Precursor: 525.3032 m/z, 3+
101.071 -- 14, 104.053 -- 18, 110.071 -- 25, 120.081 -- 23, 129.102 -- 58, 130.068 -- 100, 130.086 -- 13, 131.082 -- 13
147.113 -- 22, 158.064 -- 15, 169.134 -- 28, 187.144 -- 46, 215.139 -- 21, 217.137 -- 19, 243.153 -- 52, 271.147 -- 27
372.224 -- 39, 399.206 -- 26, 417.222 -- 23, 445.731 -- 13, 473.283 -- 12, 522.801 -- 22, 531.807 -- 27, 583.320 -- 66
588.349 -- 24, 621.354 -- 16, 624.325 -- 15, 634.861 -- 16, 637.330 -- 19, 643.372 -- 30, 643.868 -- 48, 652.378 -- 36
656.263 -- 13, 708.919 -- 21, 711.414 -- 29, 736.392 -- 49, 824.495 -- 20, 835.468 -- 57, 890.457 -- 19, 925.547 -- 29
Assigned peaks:
  147.113 y1 +K
  372.224 y4 +PGA
  583.320 y6 +PN
  711.414 y7 +K
  824.495 y8 +I
  925.547 y9 +T
  531.807 y10^2 +H
  588.349 y11^2 +L
  652.378 y12^2 +Q
  708.919 y13^2 +L
  158.064 b1 +(+26)-M
  271.147 b2 +L
  399.206 b3 +Q
  129.102 y1-H2O
  130.086 y1-NH3
  522.801 y10-H2O^2
  643.372 y12-H2O^2
  643.868 y12-NH3^2
  130.068 a1
  243.153 a2
  187.144 internal TI-CO
  215.139 internal TI
  101.071 immonium Q
  104.053 immonium M
  110.071 immonium H
ID: (+26)-MLQLHTIKPNPGAK
Confidence in the match: 90%
Mods: an acetaldehyde adduct on the N-terminus
Monoisotopic mass: 1572.8810 Da
Error: +4.3 ppm
Explained intensity: 71%
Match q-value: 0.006
Protein: Large ribosomal subunit protein uL15 (rplO, B2UQM8)
Measured neutral mass: 1572.888 Da
Order not fixed by the main ion series: P9-N10, P11-A13

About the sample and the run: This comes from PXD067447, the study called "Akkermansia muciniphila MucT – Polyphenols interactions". Sample source (organism): Akkermansia muciniphila ATCC BAA-835. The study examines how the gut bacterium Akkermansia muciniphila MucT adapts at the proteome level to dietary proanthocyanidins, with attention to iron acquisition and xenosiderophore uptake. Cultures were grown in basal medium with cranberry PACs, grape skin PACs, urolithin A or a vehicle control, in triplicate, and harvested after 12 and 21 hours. Experimental condition: strain: MucT (ATCC BAA-835); material: cells; medium: basal medium; treatment: vehicle control; time: 12 h. Protease: trypsin. Mass spectrometer: Orbitrap Exploris 480. Fragmentation method: HCD.